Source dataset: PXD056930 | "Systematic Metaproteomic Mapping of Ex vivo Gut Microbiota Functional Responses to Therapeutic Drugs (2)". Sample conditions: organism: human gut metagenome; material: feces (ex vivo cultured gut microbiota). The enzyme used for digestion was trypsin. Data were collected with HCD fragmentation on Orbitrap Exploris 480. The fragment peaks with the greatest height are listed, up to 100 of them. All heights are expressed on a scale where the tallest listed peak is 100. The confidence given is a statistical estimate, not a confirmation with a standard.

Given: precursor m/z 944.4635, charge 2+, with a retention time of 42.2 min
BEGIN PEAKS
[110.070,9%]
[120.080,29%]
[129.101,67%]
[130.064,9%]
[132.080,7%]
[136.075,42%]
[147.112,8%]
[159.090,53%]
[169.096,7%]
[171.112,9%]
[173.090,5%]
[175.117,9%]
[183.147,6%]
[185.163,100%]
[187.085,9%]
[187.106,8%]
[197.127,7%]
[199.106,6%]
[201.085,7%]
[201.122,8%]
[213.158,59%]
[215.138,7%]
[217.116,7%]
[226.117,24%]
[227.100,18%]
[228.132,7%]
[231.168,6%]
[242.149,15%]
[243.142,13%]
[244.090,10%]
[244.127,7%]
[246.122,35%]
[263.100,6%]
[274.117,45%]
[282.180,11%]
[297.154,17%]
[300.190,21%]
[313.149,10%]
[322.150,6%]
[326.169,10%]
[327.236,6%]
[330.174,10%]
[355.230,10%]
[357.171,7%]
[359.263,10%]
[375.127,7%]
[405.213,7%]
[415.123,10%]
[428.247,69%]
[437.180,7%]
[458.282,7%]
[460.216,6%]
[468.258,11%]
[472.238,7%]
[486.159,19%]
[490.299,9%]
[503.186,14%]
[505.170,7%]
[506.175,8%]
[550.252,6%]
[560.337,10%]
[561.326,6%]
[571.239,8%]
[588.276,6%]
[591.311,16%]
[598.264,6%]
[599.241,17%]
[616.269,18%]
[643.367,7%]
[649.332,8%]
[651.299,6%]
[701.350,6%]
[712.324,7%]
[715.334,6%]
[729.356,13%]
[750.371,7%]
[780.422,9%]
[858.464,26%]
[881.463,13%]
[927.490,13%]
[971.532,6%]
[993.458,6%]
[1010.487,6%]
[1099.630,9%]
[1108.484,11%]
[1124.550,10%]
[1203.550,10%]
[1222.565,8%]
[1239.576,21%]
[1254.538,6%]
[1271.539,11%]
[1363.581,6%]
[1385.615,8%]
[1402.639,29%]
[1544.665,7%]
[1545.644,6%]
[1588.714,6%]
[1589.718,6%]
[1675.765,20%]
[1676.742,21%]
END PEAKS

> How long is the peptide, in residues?
It has 16 residues.

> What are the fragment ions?
185.163 is a2; 213.158 is b2; 159.090 is imm W; 136.075 is imm Y; 1402.639 is y12; 300.190 is b3; 1239.576 is y11; 1675.765 is y14; 881.463 is y8; 468.258 is b4-H2O; 282.180 is b3-H2O; 1108.484 is b9; 1124.550 is y10; 359.263 is y3; 560.337 is y5; 330.174 is SNK internal; 780.422 is y7; 1385.615 is y12-NH3; 649.332 is b5; 437.180 is SWY internal; 1589.718 is y13 13C; 231.168 is y2; 1588.714 is y13

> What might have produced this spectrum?
LVSWYDNETGYSNKVL, 99%

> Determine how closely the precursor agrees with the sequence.
Taking 944.4598 as the calculated m/z, the error equals +3.9 ppm.

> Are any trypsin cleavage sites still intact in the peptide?
1 missed, following K14.

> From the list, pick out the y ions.
y2, y3, y5, y7, y8, y10, y11, y12, y13 and y14.

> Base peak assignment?
m/z 185.163 is due to a2, that is, the first 2 residues (LV), charge 1+, minus CO.